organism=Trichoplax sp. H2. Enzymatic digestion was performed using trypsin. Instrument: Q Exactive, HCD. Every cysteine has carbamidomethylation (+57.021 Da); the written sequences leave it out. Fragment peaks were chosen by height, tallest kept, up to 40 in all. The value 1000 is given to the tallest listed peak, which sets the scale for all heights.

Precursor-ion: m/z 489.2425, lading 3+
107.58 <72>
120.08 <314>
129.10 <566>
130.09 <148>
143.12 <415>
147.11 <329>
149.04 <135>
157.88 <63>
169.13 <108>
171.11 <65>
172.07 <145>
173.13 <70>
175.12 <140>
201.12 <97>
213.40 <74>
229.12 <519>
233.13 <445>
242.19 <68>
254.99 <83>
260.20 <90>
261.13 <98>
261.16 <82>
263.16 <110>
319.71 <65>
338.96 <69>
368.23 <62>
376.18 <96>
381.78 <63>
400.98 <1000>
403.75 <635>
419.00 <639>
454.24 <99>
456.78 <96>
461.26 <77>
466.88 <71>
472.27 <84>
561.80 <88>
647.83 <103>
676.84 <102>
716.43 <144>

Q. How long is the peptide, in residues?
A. Residues: 14.

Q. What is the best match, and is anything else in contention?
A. NGGDNSDAPIPRPR
ID confidence: almost certain

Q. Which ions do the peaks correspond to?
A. b2 172.07, y1 175.12, y4++ 263.16, y5++ 319.71, y6++ 368.23, y7++ 403.75, y8++ 461.26, y10++ 561.80, y12++ 647.83

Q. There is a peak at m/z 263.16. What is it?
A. You are looking at y4++ at m/z 263.16, which corresponds to the last 4 residues (PRPR), charge 2+.

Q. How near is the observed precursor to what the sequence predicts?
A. The theoretical m/z is 489.2429, which gives an error of -0.9 ppm.

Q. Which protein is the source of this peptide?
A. Uncharacterized protein (TRIADDRAFT_58711, B3S3G3, Trichoplax adhaerens), residues 577 to 590.

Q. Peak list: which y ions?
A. y1, y4, y5, y6, y7, y8, y10 and y12.